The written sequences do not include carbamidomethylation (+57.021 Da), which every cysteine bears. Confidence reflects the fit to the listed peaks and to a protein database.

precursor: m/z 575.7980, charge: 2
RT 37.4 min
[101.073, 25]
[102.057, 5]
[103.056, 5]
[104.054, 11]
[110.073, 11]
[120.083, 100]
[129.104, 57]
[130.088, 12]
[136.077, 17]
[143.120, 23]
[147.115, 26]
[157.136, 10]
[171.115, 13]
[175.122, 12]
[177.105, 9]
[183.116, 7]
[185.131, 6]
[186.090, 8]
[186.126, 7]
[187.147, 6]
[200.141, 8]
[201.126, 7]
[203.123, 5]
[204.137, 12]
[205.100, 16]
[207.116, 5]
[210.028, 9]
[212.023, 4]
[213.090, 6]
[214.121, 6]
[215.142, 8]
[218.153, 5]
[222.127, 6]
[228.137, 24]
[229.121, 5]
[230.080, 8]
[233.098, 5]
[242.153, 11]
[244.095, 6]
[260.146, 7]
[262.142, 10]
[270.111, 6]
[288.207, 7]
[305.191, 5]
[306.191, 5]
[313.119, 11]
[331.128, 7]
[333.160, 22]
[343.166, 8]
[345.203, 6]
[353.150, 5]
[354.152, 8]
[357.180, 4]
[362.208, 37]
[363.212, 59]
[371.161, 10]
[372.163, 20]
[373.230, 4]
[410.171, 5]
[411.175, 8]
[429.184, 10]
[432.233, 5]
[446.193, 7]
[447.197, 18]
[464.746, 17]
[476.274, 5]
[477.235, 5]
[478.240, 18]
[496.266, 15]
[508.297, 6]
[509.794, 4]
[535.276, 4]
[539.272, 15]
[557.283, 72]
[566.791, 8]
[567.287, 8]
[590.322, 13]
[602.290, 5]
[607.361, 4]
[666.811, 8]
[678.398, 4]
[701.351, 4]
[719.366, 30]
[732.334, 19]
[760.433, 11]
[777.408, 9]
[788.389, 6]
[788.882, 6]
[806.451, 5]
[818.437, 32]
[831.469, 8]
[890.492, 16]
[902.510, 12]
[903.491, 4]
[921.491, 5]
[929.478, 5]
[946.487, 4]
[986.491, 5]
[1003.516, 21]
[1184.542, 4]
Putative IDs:
1) FGQVENITDK | 99%
PTMs: none
Molecular formula: C50H79N13O18
Calculated monoisotopic mass: 1149.5666 Da
Precursor mass error: +12.9 ppm
Explained intensity: 36%
Backbone bonds with an ion: 8 of 9
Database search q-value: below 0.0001
Order taken from the database: I7-T8
Identified fragments:
mz,ion
147.115,y1
262.142,y2
476.274,y4
590.322,y5
719.366,y6
818.437,y7
946.487,y8
1003.516,y9
205.100,b2
333.160,b3
432.233,b4
129.104,y1-H2O
130.088,y1-NH3
701.351,y6-H2O
929.478,y8-NH3
464.746,y8-H2O++
986.491,y9-NH3
177.105,a2
566.791,precursor-H2O++
567.287,precursor-NH3++
343.166,internal VEN
357.180,internal QVE
101.073,imm(Q)
102.057,imm(E)
120.083,imm(F)
Another precursor seems to contribute: MKIEITDTAK (2+), giving y2 218.153, b2 260.146, b3 373.230, y5 535.276, y7 777.408, y8 890.492

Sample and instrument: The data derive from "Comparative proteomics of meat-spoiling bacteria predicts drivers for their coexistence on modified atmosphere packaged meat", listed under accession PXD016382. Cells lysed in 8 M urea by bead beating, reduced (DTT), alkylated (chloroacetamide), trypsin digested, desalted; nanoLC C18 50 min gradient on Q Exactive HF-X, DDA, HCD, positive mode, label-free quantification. Conditions of this sample: material: bacterial cells; medium: meat simulation medium; time: exponential growth phase. Protease: trypsin. Note that the data were acquired on Q Exactive HF-X with HCD fragmentation.